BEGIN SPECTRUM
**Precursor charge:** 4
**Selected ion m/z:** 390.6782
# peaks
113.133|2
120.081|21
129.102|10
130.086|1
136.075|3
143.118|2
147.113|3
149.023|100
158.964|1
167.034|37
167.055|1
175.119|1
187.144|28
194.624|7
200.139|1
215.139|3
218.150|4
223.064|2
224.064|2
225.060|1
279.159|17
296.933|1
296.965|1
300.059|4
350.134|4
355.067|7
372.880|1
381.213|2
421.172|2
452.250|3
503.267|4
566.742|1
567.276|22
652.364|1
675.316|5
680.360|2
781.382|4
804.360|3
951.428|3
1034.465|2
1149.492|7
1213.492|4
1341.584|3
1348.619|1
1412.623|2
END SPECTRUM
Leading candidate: FAKDM[+15.9949]FEGDDGRR
Probability: 0.99
Modified residues: oxidation on M5 | Molecular formula: C65H98N20O23S | Monoisotopic mass: 1558.6834 Da | Bond coverage: 9 of 12 | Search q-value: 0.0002 | Order not shown by the fragments: D4-M5, G8-D9, G11-R12
Ion assignments: {"120.081": "imm(F)", "1149.492": "y10-CH4SO", "194.624": "y3²⁺", "675.316": "y6", "1213.492": "y10", "503.267": "y4", "951.428": "y8", "804.360": "y7", "1341.584": "y11", "1034.465": "y9-CH4SO", "1412.623": "y12", "130.086": "y3³⁺", "1348.619": "y12-CH4SO", "175.119": "y1"}

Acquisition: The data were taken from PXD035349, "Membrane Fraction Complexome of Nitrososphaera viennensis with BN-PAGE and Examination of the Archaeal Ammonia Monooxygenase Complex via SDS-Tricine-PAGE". The specimen is from Nitrososphaera viennensis EN76. Conditions of this sample: strain: EN76; material: membrane fraction; medium: freshwater medium with ammonium chloride and pyruvate; setting: continuous bioreactor culture; extract: n-dodecyl-beta-D-maltoside solubilised membrane proteins, gel bands. The peptides come from proteins digested with trypsin. For these measurements the instrument was Q Exactive HF. Peaks come from MaxQuant's processed lists, in which most multiply charged fragments are given as 1+.